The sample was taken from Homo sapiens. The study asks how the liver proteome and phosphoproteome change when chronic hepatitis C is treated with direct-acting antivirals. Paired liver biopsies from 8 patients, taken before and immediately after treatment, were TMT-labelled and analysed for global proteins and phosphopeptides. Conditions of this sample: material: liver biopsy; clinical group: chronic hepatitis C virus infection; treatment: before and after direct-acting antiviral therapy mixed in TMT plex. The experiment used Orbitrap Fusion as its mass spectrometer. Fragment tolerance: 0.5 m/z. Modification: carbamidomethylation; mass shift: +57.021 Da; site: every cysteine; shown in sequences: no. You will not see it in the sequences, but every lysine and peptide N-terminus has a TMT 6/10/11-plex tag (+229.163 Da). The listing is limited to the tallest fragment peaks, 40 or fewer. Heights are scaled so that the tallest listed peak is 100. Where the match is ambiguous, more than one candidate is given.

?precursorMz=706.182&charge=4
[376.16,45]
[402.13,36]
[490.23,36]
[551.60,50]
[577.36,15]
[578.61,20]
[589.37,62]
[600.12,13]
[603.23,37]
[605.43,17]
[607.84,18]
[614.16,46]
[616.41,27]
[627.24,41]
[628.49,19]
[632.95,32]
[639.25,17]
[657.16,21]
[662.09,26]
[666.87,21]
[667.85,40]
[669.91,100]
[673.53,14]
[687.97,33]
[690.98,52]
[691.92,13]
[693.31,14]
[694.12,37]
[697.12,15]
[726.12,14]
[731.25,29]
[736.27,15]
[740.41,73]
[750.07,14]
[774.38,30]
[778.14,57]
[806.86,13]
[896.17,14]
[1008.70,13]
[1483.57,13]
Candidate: FKS(ph)PPILPPHLLQVILNK (confidence 0.98)
Mods: phosphorylation on S3
Monoisotopic mass: 2820.7003 Da
Matched intensity: 45%
Protein: 5'-AMP-activated protein kinase subunit beta-2 (PRKAB2, O43741)
Taxon: Homo sapiens
Precursor neutral mass: 2820.699 Da
Order not fixed by the main ion series: F1-H10, V14-I15
Identified fragments:
376.16: y1
490.23: y2
603.23: y3
551.60: b10(3+)
589.37: b11(3+)
627.24: b12(3+)
669.91: b13(3+)
740.41: b15(3+)
402.13: b3-H3PO4(2+)
778.14: b10-H3PO4(2+) or b16(3+)